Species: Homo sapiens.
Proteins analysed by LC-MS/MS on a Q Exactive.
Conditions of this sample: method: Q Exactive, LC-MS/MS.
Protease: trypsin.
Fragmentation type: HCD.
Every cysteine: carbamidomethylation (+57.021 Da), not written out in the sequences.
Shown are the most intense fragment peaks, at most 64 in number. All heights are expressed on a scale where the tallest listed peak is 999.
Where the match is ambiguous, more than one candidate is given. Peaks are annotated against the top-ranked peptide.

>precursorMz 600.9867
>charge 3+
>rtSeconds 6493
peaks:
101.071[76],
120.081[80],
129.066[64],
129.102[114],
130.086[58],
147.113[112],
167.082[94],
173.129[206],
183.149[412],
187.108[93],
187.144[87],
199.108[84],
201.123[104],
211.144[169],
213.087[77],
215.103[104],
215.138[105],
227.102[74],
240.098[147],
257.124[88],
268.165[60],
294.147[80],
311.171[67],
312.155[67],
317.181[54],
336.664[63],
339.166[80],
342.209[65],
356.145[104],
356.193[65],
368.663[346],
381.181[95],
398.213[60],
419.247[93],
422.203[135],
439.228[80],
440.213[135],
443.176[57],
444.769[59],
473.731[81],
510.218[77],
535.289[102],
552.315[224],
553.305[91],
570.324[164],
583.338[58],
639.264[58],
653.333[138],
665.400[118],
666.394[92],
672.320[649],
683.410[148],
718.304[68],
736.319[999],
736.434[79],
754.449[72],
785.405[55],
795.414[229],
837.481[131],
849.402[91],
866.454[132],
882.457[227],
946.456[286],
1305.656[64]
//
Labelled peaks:
  736.319 y6
  672.320 y6-CH4SO
  183.149 internal-PL-CO
  368.663 y6++
  946.456 y8
  882.457 y8-CH4SO
  552.315 b5-H2O
  173.129 internal-VT-CO
  211.144 internal-PL
  570.324 b5
  683.410 b6
  240.098 b2-NH3
  440.213 b4-NH3
  837.481 b8-H2O
  665.400 b6-H2O
  129.102 y1-H2O
  147.113 y1
  215.138 internal-TI
  201.123 internal-VT
  356.145 internal-PEE
  381.181 y3
  849.402 y7
  257.124 b2
  187.144 internal-TI-CO
  199.108 internal-TP
  473.731 y8++
  294.147 y2
  339.166 b3-NH3
  439.228 b4-H2O
  736.434 b7-H2O
  510.218 y4
  101.071 a1
  227.102 internal-PE
  754.449 b7
  718.304 y6-H2O
  356.193 b3
  336.664 y6-CH4SO++
  130.086 y1-NH3
  639.264 y5
  443.176 internal-PEES
  785.405 y7-CH4SO
  317.181 y3-CH4SO
Peptide matches: {"QQVTILATPLPEESM(+15.99)K": 0.99}
Formula: C78H133N19O27S
Calculated mass: 1799.9339 Da
Error: +2.4 ppm
Matched intensity: 76%
Cleavages seen: 13 of 15
Source protein: Syntaxin-4 (STX4, Q12846)
Position in protein: 65-80
Species: Homo sapiens
Order not fixed by the main ion series: T4-I5